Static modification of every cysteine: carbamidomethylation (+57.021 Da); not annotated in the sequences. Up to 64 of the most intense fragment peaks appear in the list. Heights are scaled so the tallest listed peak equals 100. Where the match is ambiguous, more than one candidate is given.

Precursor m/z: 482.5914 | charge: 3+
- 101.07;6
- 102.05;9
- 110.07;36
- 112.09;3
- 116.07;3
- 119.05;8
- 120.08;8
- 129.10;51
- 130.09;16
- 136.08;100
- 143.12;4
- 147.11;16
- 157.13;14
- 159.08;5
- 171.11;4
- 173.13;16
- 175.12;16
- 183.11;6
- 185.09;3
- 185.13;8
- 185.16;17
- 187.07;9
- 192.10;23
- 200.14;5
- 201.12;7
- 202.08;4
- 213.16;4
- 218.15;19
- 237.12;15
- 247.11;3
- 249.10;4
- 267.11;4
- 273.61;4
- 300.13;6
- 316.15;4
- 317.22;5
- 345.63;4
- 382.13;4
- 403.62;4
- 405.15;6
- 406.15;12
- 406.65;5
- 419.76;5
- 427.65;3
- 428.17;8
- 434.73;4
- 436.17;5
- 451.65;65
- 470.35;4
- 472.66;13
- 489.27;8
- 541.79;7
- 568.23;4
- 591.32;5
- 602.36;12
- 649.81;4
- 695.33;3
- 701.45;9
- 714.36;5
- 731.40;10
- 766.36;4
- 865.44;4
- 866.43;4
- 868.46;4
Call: YTVDEHSLLAVAK
Confidence in the match: firm, 99%
Modifications: none
Monoisotopic mass: 1444.7562 Da
Matched intensity: 46%
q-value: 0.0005
Taxon: Nitrospira moscoviensis
Order taken from the database: Y1-T2, D4-E5, S7-A10
Fragment matches:
- 101.07;6 n/a
- 102.05;9 imm(E)
- 110.07;36 imm(H)
- 112.09;3 n/a
- 116.07;3 n/a
- 119.05;8 n/a
- 120.08;8 n/a
- 129.10;51 y1-H2O
- 130.09;16 y1-NH3
- 136.08;100 imm(Y)
- 143.12;4 n/a
- 147.11;16 y1
- 157.13;14 n/a
- 159.08;5 n/a
- 171.11;4 n/a
- 173.13;16 n/a
- 175.12;16 n/a
- 183.11;6 n/a
- 185.09;3 n/a
- 185.13;8 n/a
- 185.16;17 n/a
- 187.07;9 n/a
- 192.10;23 n/a
- 200.14;5 y2-H2O
- 201.12;7 y2-NH3
- 202.08;4 n/a
- 213.16;4 n/a
- 218.15;19 y2
- 237.12;15 a2
- 247.11;3 b2-H2O
- 249.10;4 n/a
- 267.11;4 n/a
- 273.61;4 n/a
- 300.13;6 n/a
- 316.15;4 TVD internal
- 317.22;5 y3
- 345.63;4 n/a
- 382.13;4 DEH internal
- 403.62;4 n/a
- 405.15;6 n/a
- 406.15;12 n/a
- 406.65;5 n/a
- 419.76;5 y8(2+)
- 427.65;3 n/a
- 428.17;8 n/a
- 434.73;4 n/a
- 436.17;5 n/a
- 451.65;65 n/a
- 470.35;4 n/a
- 472.66;13 n/a
- 489.27;8 n/a
- 541.79;7 y10(2+)
- 568.23;4 n/a
- 591.32;5 y11(2+)
- 602.36;12 n/a
- 649.81;4 n/a
- 695.33;3 n/a
- 701.45;9 y7
- 714.36;5 n/a
- 731.40;10 n/a
- 766.36;4 n/a
- 865.44;4 n/a
- 866.43;4 n/a
- 868.46;4 n/a

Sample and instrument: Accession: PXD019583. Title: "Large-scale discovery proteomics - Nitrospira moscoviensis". Biological source: Nitrospira moscoviensis. Sample conditions: run type: fraction series; strain: M-1; genome: NZ_CP011801.1; material: cells; medium: NOB mineral salts medium with nitrite; setting: membrane bioreactor, steady state; extract: soluble protein fraction, high pH reversed-phase fractionated; fraction: high pH fraction 3. The peptides result from digestion with trypsin. Mass spectrometer: Q Exactive.